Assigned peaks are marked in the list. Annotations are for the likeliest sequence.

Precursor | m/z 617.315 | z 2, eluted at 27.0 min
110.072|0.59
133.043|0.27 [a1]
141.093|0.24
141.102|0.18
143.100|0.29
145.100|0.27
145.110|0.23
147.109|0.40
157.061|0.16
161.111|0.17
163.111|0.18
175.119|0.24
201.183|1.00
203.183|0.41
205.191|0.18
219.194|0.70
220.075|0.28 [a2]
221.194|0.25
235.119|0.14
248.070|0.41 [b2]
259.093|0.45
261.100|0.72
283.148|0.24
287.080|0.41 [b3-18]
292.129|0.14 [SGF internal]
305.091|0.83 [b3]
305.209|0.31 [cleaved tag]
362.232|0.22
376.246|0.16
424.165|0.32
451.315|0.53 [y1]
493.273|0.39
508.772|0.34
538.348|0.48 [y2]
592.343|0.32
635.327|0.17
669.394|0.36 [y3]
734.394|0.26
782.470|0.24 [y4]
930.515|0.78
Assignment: C[Carbamidomethyl]SGFLMSK[iTRAQ8plex] (99%)
Formula: C46[13C]7H88N13[15N]O15S2
Calculated mass: 1232.6200 Da
Share of listed intensity explained: 30%
From protein: Phosphoglycerate kinase (PCOR1329_LOCUS60961, A0ABN9VWM9)
Protein positions: 213-220
Measured neutral mass: 1232.615 Da
Order not fixed by the main ion series: C1-S2

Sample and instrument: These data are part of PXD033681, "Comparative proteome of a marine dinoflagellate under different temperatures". This sample is of Prorocentrum donghaiense origin. Enzyme used for proteolysis: trypsin. The measurements used Q Exactive as the mass spectrometer and HCD for fragmentation.